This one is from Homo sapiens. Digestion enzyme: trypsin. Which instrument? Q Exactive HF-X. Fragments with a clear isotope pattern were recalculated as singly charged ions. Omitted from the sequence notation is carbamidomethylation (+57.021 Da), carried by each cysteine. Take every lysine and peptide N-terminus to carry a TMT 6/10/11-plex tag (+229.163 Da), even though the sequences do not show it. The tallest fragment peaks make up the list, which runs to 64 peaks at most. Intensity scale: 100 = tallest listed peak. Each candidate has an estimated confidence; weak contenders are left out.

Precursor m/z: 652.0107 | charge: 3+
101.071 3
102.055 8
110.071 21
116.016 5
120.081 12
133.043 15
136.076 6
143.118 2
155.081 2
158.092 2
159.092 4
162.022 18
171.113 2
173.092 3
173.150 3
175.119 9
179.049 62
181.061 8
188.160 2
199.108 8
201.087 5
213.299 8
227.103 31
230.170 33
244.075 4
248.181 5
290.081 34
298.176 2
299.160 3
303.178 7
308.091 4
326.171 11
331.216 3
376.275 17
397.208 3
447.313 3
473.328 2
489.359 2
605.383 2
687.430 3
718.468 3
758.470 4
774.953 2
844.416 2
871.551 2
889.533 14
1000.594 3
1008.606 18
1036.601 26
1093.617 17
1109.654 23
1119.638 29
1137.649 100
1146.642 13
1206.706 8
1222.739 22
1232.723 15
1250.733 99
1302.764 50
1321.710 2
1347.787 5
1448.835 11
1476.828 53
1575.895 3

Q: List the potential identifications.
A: MKGNFTLPEVAEC
Confidence: 99%
Alternatives: n/a

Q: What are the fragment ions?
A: 102.06 is imm(E), 120.08 is imm(F), 133.04 is imm(C(cam)), 143.12 is internal-VA-CO, 171.11 is internal-VA, 173.09 is internal-AE-CO, 179.05 is y1+, 199.11 is internal-PE-CO, 201.09 is internal-AE, 227.10 is internal-PE, 230.17 is intact tag, 290.08 is y2-H2O+, 308.09 is y2+, 326.17 is internal-PEV, 397.21 is internal-PEVA, 718.47 is b2+, 758.47 is b3-NH3+, 889.53 is b4+, 1008.61 is a5+, 1036.60 is b5+, 1109.65 is a6+, 1119.64 is b6-H2O+, 1137.65 is b6+, 1222.74 is a7+, 1232.72 is b7-H2O+, 1250.73 is b7+, 1347.79 is b8+, 1448.84 is a9+, 1476.83 is b9+, 1575.90 is b10+

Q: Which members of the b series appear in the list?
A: b2, b4, b5, b6, b7, b8, b9 and b10.

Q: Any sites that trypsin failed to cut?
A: The missed-cleavage count is 1, with no cut after K2.